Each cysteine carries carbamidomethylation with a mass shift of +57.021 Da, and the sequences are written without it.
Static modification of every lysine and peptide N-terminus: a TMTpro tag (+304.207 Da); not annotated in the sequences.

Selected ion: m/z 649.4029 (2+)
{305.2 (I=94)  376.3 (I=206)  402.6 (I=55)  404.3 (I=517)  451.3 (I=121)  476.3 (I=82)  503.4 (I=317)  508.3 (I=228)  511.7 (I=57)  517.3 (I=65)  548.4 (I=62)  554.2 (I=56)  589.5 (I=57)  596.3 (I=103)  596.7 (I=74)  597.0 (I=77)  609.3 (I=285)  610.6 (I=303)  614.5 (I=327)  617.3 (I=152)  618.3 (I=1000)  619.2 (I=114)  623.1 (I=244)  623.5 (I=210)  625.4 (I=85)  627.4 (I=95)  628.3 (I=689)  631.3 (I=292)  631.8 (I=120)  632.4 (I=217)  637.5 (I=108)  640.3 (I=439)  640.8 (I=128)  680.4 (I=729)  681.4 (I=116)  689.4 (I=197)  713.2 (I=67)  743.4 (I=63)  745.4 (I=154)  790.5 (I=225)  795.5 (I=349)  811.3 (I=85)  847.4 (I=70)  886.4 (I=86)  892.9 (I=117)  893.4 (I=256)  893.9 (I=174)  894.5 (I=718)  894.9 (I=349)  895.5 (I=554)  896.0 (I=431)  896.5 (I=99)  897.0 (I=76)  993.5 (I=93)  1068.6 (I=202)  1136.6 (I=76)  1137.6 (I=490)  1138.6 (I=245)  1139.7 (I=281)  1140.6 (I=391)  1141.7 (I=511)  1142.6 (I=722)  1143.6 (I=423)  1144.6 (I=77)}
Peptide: VVDATGK
Certainty: 99%
Modified residues: only the fixed ones
Elemental formula: C45[13C]14H102N10[15N]4O17
Cleavages seen: 6 of 6
Observed mass: 1296.791 Da
Order not shown by the fragments: none
Fragment assignments: 376.3 -> a1, 404.3 -> b1, 451.3 -> y1, 503.4 -> b2, 508.3 -> y2, 609.3 -> y3, 618.3 -> b3, 619.2 -> b3 13C, 640.3 -> precursor-H2O++, 680.4 -> y4, 681.4 -> y4 13C, 689.4 -> b4, 790.5 -> b5, 795.5 -> y5, 847.4 -> b6, 894.5 -> y6

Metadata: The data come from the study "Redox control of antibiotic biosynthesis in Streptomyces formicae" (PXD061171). Origin (species): Streptomyces formicae. Sample details: material: whole-cell biomass; medium: SFM agar; time: 5 days growth. Digestion was done with trypsin. Mass spectrometer: Orbitrap Eclipse. Fragmentation method: CID. Fragments were measured at unit resolution, so match them within 0.5 m/z.